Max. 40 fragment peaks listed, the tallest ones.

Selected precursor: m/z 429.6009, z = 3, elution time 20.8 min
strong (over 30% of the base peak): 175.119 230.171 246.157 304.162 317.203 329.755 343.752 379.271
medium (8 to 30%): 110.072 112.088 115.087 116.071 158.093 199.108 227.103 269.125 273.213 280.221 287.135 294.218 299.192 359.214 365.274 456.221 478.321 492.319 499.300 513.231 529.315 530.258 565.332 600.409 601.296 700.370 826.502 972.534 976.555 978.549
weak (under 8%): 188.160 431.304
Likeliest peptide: (tmt)-K(tmt)VAPEER
P(correct): 99%
Next best: n/a
Modifications: a TMT 6/10/11-plex tag on the N-terminus and a TMT 6/10/11-plex tag on K1
Calculated mass: 1285.7760 Da
Matched intensity: 55%
Cleavages seen: 5 of 6
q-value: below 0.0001
From protein: Titin (Ttn, A2ASS6)
Location: 10543-10549
Protein's organism: Mus musculus
Residues whose order the peaks leave open: P4-E5
Peaks accounted for:
112.09  immonium R-NH3
158.09  y1-NH3
175.12  y1
199.11  PE-CO internal
227.10  PE internal
230.17  whole tag
287.14  y2-NH3
294.22  b1 2+
304.16  y2
343.75  b2 2+
379.27  b3 2+
492.32  b5 2+
513.23  y4-NH3
530.26  y4
601.30  y5
700.37  y6

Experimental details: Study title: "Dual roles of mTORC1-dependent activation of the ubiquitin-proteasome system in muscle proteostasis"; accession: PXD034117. Species sampled: Mus musculus. Sample details: material: skeletal muscle. The peptides come from proteins digested with trypsin. MS used: Q Exactive HF.